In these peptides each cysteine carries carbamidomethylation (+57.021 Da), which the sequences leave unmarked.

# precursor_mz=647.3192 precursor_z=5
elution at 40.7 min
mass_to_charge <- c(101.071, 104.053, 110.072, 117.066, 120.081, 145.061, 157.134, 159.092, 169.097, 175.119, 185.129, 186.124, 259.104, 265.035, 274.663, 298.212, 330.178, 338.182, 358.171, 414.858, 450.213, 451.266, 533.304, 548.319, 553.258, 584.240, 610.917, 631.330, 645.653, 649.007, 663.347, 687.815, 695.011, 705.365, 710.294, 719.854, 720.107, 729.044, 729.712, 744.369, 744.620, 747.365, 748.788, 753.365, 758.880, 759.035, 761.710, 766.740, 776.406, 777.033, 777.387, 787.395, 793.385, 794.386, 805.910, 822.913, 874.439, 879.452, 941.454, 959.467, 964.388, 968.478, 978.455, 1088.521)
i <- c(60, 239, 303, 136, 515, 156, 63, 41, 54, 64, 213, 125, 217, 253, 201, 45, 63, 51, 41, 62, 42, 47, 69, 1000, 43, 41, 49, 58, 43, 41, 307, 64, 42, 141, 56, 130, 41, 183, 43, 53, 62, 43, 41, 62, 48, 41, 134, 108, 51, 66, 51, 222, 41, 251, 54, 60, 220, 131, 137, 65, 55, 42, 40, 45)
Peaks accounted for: {"y1 +R": 175.119, "y2 +Y": 338.182, "y3 +I": 451.266, "y4 +P": 548.319, "y4^2": 274.663, "y5 +D": 663.347, "y6 +M": 794.386, "y7 +F": 941.454, "y8 +F": 1088.521, "y13^2": 805.910, "y14^2 +H": 874.439, "b2 +GS": 145.061, "b3 +N": 259.104, "b4 +V": 358.171, "a2": 117.066, "a4": 330.178, "internal PA": 169.097, "imm. Q": 101.071, "imm. M": 104.053, "imm. H": 110.072, "imm. F": 120.081}
Best match: GSNVESRPASDGSLQHARPTPFFMDPIYR (90%)
Formula: C141H214N42O44S | Monoisotopic mass: 3231.5520 Da | Precursor mass error: +2.4 ppm | Intensity explained: 56% | Cleavages seen: 13 of 28 | Source protein: Histone-lysine N-methyltransferase MECOM (MECOM, Q03112) | Position in protein: 802-830 | Species: Homo sapiens | Precursor neutral mass: 3231.560 Da | Stretches of unproven order: G1-S2, E5-Q15, A17-P21

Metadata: The biological material was derived from Homo sapiens. Sample details: strain: U2OS; material: cells; extract: SUMO-modified peptides enriched; method: Q Exactive HF, fractionated; fraction: fraction 5. The enzyme used for digestion was trypsin. Spectra were acquired by HCD fragmentation.